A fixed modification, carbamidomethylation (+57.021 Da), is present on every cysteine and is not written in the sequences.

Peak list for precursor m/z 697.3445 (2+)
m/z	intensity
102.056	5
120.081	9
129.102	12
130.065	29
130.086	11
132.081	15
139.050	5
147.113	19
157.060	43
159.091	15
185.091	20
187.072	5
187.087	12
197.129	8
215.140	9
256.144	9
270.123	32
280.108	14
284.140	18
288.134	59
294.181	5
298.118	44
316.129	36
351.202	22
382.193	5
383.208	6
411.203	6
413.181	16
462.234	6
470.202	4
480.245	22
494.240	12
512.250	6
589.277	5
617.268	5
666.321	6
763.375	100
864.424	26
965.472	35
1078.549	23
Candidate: EWLTTPWEGFK
Match probability: 0.99
PTMs: none; Formula: C68H92N14O18; Calculated mass: 1392.6714 Da; Error: +2.2 ppm; Explained intensity: 74%; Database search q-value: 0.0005; Neutral mass: 1392.674 Da; Order not fixed by the main ion series: E1-W2
Annotation: 763.375 -> y6, 288.134 -> a2, 298.118 -> b2-H2O, 316.129 -> b2, 965.472 -> y8, 864.424 -> y7, 1078.549 -> y9, 351.202 -> y3, 480.245 -> y4, 147.113 -> y1, 284.140 -> int. PW, 413.181 -> int. PWE, 159.091 -> imm(W), 129.102 -> y1-H2O, 130.086 -> y1-NH3, 215.140 -> int. LT, 256.144 -> int. PW-CO, 120.081 -> imm(F), 197.129 -> int. LT-H2O, 512.250 -> b4-H2O, 411.203 -> b3-H2O, 666.321 -> y5, 462.234 -> y4-H2O, 382.193 -> y6(2+), 617.268 -> int. PWEGF, 102.056 -> a1, 294.181 -> y2, 187.072 -> int. EG, 470.202 -> int. PWEG

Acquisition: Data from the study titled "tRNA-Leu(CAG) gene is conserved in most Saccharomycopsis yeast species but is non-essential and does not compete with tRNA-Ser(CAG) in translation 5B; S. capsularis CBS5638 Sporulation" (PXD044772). Sample: Saccharomycopsis capsularis. Cells from sporulation plates (YM agar, 25°C, 24 days) lysed and digested with LysC/trypsin using the Preomics iST kit, with or without iST column fractionation; C18 nanoLC (60 or 180 min) on Q Exactive, data-dependent top-12 HCD. Recorded for this sample: strain: CBS5638; material: cells; treatment: sporulation; time: 24 days; medium: YM agar. The proteins were cleaved with trypsin. Measured on Q Exactive. The software merged each recognised isotope cluster into one peak at charge 1.